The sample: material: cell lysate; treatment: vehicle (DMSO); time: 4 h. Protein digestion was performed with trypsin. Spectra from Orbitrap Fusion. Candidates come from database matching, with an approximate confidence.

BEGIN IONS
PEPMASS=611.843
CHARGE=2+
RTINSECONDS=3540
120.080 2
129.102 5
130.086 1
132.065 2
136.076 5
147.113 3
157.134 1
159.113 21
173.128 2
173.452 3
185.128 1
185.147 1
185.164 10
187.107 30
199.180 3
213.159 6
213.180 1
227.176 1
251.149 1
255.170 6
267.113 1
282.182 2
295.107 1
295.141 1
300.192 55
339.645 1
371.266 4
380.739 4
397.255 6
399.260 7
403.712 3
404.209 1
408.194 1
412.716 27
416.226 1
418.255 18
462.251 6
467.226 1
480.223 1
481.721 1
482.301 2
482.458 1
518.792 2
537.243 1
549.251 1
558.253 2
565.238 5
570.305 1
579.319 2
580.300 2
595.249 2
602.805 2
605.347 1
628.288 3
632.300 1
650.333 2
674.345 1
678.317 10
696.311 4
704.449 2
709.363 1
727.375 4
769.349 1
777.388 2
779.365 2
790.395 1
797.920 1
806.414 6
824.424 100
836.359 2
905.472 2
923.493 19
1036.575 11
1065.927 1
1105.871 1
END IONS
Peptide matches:
* SVIVPNTDHLK [very strong]
Calculated monoisotopic mass: 1221.6717 Da
Cleavages seen: 6 of 10
Taxon: Enterocloster hominis
Neutral mass: 1221.671 Da
Residues whose order the peaks leave open: S1-V2, N6-D8, H9-L10
Peaks accounted for: y1 = 147.113; y3 = 397.255; y6 = 727.375; y7 = 824.424; y7 2+ = 412.716; y8 = 923.493; y8 2+ = 462.251; y9 = 1036.575; y9 2+ = 518.792; b2 = 187.107; b3 = 300.192; b4 = 399.260; y1-H2O = 129.102; y1-NH3 = 130.086; y6-H2O = 709.363; y7-H2O = 806.414; y7-H2O 2+ = 403.712; b3-H2O = 282.182; a2 = 159.113; a4 = 371.266; int(VI-CO) = 185.164; int(VI) = 213.159; int(HL) = 251.149; int(TDHL) = 467.226; int(PNTDH) = 565.238; int(PNTDHL) = 678.317